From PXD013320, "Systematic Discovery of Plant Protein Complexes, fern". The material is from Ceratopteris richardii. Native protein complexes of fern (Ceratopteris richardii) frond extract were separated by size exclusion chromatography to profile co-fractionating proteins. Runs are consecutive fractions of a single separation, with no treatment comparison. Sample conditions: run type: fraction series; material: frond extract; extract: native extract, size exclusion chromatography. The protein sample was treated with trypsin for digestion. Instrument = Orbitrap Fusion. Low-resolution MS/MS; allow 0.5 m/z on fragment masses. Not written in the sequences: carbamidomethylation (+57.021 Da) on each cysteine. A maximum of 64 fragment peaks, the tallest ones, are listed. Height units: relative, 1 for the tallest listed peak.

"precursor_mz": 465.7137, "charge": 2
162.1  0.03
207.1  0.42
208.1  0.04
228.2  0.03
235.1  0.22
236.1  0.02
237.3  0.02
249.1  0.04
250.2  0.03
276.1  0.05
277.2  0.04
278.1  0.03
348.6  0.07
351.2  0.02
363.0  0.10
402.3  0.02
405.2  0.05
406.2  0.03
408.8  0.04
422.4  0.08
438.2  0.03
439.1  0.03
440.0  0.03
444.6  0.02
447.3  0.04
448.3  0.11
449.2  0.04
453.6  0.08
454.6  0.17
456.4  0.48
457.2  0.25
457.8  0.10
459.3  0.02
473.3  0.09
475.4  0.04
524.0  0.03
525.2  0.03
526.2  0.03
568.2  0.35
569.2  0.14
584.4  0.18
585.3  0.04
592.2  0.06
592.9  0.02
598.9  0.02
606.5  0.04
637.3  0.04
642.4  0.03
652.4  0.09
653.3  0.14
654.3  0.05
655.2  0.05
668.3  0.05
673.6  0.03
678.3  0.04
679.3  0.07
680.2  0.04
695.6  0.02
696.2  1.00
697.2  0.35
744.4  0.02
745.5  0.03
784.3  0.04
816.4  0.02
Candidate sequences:
1. SFQYEEK [99%]
Formula: C42H59N9O15
Matched intensity: 58%
Taxon: Ceratopteris richardii
Observed mass: 929.413 Da
Labelled peaks: 207.1 [a2], 235.1 [b2], 276.1 [y2], 363.0 [b3], 405.2 [y3], 422.4 [y6^2], 456.4 [precursor-H2O^2], 526.2 [b4], 568.2 [y4], 569.2 [y4+i], 678.3 [y5-H2O], 679.3 [y5-NH3], 680.2 [y5-NH3+i], 696.2 [y5], 697.2 [y5+i], 784.3 [b6]